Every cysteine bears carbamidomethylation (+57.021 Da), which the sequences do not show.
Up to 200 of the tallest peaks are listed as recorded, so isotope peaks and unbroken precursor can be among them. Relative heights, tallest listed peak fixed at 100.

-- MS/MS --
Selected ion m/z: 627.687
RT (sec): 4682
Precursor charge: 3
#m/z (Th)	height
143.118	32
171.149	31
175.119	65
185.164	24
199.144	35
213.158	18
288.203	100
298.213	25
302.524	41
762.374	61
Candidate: VVVISGSPPGIIGSTNDIR
Chance of being right: 0.90
Mods: none
Bonds covered: 5 of 18
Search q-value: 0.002
Observed mass: 1880.039 Da
Order not fixed by the main ion series: I4-I12, G13-D17
Assigned peaks:
171.149	a2
175.119	y1
185.164	VI-CO internal
199.144	b2
213.158	VI internal
288.203	y2
298.213	b3
762.374	y7

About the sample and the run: organism=Microbacterium sp. LEw-1055. Conditions of this sample: strain: Viu22. Protein cleavage by trypsin. Instrument used: Q Exactive HF.